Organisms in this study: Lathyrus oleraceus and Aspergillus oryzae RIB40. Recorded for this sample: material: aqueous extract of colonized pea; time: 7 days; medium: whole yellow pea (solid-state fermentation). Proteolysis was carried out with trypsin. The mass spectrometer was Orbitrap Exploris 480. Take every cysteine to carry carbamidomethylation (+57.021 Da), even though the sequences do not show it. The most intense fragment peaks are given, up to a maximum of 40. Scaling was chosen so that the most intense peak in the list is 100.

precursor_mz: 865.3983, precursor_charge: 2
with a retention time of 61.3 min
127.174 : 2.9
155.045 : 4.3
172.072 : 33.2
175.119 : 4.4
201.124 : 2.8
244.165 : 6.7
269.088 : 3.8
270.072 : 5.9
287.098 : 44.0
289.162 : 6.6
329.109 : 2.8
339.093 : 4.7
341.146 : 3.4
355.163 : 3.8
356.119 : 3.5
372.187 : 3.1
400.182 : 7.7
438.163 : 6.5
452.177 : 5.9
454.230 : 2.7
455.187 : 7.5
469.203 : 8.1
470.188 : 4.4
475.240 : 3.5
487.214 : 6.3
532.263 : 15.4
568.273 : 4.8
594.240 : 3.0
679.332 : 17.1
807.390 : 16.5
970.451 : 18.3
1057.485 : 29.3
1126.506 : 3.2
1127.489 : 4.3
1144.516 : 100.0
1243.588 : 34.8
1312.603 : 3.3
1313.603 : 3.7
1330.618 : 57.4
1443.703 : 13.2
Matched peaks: {"y1": 175.119, "y2": 289.162, "y3": 475.240, "y4": 532.263, "y5": 679.332, "y6": 807.390, "y7": 970.451, "y8": 1057.485, "y9": 1144.516, "y10": 1243.588, "y11": 1330.618, "y12": 1443.703, "b2": 172.072, "b3": 287.098, "b4": 400.182, "b5": 487.214, "y9-H2O": 1126.506, "y9-NH3": 1127.489, "y11-H2O": 1312.603, "y11-NH3": 1313.603, "b2-NH3": 155.045, "b3-H2O": 269.088, "b3-NH3": 270.072, "b5-H2O": 469.203, "b5-NH3": 470.188, "b6-H2O": 568.273, "a4": 372.187, "int LS": 201.124}
Hits:
1. NGDLSVSSYQFGWNR (confidence 0.99)
Molecular formula: C76H108N22O25
Precursor mass error: -2.1 ppm
Matched intensity: 90%
Protein match: Probable arabinan endo-1,5-alpha-L-arabinosidase C (abnC, Q2U1X8)
Location: 293-307
Species: Aspergillus oryzae
Precursor neutral mass: 1728.782 Da
Residues whose order the peaks leave open: N1-G2